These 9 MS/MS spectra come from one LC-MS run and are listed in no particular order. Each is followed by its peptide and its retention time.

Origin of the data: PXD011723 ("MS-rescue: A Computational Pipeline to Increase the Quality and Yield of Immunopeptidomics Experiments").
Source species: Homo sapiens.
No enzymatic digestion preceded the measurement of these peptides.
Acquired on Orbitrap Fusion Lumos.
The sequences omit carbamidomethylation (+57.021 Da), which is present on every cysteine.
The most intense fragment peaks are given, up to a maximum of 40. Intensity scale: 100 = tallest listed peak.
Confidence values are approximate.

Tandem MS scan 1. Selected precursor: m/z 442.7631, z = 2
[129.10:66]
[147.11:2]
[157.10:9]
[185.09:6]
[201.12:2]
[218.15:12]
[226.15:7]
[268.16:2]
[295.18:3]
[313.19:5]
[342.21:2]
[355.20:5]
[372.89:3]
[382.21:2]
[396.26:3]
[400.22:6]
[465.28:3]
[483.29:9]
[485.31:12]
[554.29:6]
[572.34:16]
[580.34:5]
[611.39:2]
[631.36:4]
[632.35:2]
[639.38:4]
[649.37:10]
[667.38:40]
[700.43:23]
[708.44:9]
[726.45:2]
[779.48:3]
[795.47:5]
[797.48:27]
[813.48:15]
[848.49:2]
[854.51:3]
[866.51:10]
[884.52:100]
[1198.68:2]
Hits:
* SPKSPGLKA, confident, 99%
Labelled peaks:
- y2, 218.15
- y5, 485.31
- y6, 572.34
- y7, 700.43
- y8, 797.48
- b2, 185.09
- b3, 313.19
- b4, 400.22
- b6, 554.29
- b7, 667.38
- b8, 795.47
- y2-NH3, 201.12
- y7-NH3++, 342.21
- y8-H2O, 779.48
- b3-H2O, 295.18
- b4-H2O, 382.21
- b7-H2O, 649.37
- a2, 157.10
- a7, 639.38
- precursor, 884.52
- internal PK, 226.15
- internal PGL, 268.16
- internal SPGL, 355.20
- internal PGLK, 396.26
- internal PKSPGL, 580.34
Retention time: 25.7 min

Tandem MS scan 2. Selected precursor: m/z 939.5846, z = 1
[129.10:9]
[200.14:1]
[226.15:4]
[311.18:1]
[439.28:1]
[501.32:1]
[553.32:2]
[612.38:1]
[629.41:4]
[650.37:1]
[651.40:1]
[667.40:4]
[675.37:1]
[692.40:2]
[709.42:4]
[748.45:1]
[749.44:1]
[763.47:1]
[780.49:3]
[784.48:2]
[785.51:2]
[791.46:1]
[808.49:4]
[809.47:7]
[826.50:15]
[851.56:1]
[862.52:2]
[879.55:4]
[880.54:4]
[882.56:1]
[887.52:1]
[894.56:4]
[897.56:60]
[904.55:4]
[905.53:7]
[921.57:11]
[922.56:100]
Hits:
* GPRKGGRVI, confident, 99%
Labelled peaks:
- y5, 501.32
- y6, 629.41
- y7, 785.51
- y8, 882.56
- b3, 311.18
- b4, 439.28
- b6, 553.32
- b7, 709.42
- b8, 808.49
- y6-NH3, 612.38
- b7-NH3, 692.40
- b8-NH3, 791.46
- a8, 780.49
- precursor-H2O, 921.57
- precursor-NH3, 922.56
Retention time: 22.3 min

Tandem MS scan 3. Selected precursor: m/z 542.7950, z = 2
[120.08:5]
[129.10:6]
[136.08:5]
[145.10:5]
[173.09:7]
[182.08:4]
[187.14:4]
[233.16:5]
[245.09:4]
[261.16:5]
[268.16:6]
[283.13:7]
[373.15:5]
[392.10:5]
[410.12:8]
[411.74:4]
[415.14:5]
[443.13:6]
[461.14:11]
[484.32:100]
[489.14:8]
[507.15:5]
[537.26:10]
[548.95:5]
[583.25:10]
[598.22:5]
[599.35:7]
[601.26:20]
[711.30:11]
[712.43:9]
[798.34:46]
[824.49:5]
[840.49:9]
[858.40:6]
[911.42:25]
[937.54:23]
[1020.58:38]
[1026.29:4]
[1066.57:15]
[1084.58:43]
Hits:
* M[Oxidation]PQLDPRVL, confident, 99%
Labelled peaks:
- y4, 484.32
- y5, 599.35
- y6, 712.43
- y7, 840.49
- y8, 937.54
- b2, 245.09
- b3, 373.15
- b5, 601.26
- y7-H2O++, 411.74
- b5-CH4SO, 537.26
- b5-H2O, 583.25
- precursor, 1084.58
Retention time: 59.9 min

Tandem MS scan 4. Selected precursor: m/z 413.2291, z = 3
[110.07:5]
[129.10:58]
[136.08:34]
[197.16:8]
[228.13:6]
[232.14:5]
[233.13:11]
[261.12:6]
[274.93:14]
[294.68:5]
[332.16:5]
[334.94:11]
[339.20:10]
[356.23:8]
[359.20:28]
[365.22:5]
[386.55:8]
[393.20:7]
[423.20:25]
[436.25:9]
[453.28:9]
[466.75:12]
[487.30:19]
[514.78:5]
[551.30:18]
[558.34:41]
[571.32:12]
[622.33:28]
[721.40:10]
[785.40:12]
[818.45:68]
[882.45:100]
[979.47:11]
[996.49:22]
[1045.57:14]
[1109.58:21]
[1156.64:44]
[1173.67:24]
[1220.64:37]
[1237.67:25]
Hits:
* KLNPYAKTM[Oxidation]R, confident, 99%
Labelled peaks:
- y3, 423.20
- y4, 551.30
- y5, 622.33
- y6, 785.40
- y6++, 393.20
- y7, 882.45
- y8, 996.49
- y9, 1109.58
- b3, 356.23
- b4, 453.28
- y3-CH4SO, 359.20
- y4-CH4SO, 487.30
- y5-CH4SO, 558.34
- y6-CH4SO, 721.40
- y7-CH4SO, 818.45
- y8-NH3, 979.47
- y9-CH4SO, 1045.57
- b3-NH3, 339.20
- b4-NH3, 436.25
- precursor, 1237.67
- internal PYA, 332.16
- imm Y, 136.08
Retention time: 24.8 min

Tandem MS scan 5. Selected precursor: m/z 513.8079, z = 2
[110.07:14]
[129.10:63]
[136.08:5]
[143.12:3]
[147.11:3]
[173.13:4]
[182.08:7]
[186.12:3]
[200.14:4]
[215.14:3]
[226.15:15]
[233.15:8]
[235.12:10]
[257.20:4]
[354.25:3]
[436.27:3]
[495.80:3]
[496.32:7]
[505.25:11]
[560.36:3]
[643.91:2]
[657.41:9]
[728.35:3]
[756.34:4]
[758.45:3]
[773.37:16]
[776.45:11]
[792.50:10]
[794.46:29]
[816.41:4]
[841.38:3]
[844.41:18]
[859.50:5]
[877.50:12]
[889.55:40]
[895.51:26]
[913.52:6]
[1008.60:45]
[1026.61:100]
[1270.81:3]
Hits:
* HPKFVGKTL, confident, 99%
Labelled peaks:
- y2, 233.15
- y7, 792.50
- y8, 889.55
- b2, 235.12
- b7, 794.46
- b8, 895.51
- y2-H2O, 215.14
- y8-H2O++, 436.27
- b7-H2O, 776.45
- b8-H2O, 877.50
- precursor, 1026.61
- internal PKFVGK, 657.41
- imm H, 110.07
Retention time: 30.2 min

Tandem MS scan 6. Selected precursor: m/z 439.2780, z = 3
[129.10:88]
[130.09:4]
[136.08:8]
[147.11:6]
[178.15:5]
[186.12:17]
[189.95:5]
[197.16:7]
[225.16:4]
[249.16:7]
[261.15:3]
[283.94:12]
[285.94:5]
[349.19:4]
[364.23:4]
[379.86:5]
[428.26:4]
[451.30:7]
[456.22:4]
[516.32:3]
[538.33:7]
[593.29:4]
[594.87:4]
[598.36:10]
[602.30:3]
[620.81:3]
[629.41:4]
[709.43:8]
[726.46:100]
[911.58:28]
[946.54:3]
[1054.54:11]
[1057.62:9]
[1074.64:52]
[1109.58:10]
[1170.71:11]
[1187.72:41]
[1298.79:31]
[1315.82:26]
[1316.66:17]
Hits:
* KLYGKPIRVNK, confident, 99%
Labelled peaks:
- y1, 147.11
- y2, 261.15
- y4, 516.32
- y5, 629.41
- y6, 726.46
- y8, 911.58
- y9, 1074.64
- y10, 1187.72
- y1-H2O, 129.10
- y1-NH3, 130.09
- y6-NH3, 709.43
- y9-NH3, 1057.62
- b2-NH3, 225.16
- precursor, 1315.82
- internal GK, 186.12
- internal YGK, 349.19
- imm Y, 136.08
Retention time: 26.8 min

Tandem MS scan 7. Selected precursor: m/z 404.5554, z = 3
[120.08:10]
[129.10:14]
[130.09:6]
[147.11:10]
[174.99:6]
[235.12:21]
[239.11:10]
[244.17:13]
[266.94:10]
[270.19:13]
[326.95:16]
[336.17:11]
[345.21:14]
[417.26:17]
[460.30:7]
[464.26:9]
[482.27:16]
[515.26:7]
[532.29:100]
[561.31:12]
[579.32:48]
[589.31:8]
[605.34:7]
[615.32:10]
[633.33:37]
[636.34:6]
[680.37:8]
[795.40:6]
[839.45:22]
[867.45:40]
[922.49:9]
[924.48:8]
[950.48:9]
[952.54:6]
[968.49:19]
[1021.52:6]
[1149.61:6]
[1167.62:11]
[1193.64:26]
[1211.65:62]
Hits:
* RLFDTPHTPK, confident, 99%
Labelled peaks:
- y1, 147.11
- y2, 244.17
- y3, 345.21
- y4, 482.27
- y5, 579.32
- y6, 680.37
- y7, 795.40
- b2, 270.19
- b3, 417.26
- b4, 532.29
- b5, 633.33
- b7, 867.45
- b8, 968.49
- y1-H2O, 129.10
- y1-NH3, 130.09
- y4-H2O, 464.26
- y5-H2O, 561.31
- b4-NH3, 515.26
- b5-H2O, 615.32
- b8-H2O, 950.48
- a5, 605.34
- a7, 839.45
- precursor, 1211.65
- internal PH, 235.12
- internal HT, 239.11
- internal TPH, 336.17
- imm F, 120.08
Retention time: 35.0 min

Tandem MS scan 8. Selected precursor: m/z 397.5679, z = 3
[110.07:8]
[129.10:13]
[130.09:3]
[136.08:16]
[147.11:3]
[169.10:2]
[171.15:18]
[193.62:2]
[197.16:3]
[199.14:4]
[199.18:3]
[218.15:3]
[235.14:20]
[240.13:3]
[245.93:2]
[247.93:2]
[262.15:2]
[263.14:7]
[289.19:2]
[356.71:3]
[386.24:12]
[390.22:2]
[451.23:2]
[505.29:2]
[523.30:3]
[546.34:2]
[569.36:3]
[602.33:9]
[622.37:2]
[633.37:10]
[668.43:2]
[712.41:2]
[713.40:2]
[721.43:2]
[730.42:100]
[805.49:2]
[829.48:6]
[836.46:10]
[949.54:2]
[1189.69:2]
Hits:
* VVYVPSVRGSK, confident, 99%
Labelled peaks:
- y1, 147.11
- y5, 546.34
- y6, 633.37
- y7, 730.42
- y8, 829.48
- b2, 199.14
- y1-H2O, 129.10
- y1-NH3, 130.09
- y7-H2O, 712.41
- y7-NH3, 713.40
- y7-H2O++, 356.71
- a2, 171.15
- internal VY-CO, 235.14
- internal VY, 263.14
- imm Y, 136.08
Probable co-eluting peptide: KLLDVVHPAAK, charge 3, m/z 397.58; its peaks: y2 218.15, y3 289.19, y4 386.24, y5 523.30, b5 569.36, y6 622.37, b6 668.43, y7 721.43, b7 805.49, y8 836.46, y9 949.54
Retention time: 38.5 min

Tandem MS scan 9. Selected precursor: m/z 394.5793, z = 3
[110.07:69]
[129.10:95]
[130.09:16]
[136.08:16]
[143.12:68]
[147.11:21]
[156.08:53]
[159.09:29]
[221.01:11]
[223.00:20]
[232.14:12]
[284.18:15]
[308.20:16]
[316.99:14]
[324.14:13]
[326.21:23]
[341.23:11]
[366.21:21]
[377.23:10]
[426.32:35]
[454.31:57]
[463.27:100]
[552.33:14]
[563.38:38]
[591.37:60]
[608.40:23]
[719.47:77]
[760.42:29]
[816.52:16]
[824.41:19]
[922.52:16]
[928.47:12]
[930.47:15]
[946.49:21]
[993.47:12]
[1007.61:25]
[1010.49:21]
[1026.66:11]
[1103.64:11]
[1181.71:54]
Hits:
* RLALHKPPLH, confident, 99%
Labelled peaks:
- y1, 156.08
- y3, 366.21
- y4, 463.27
- y4++, 232.14
- b3, 341.23
- b4, 454.31
- b5, 591.37
- b6, 719.47
- b7, 816.52
- b9, 1026.66
- a4, 426.32
- a5, 563.38
- internal PPL, 308.20
- imm H, 110.07
Retention time: 29.8 min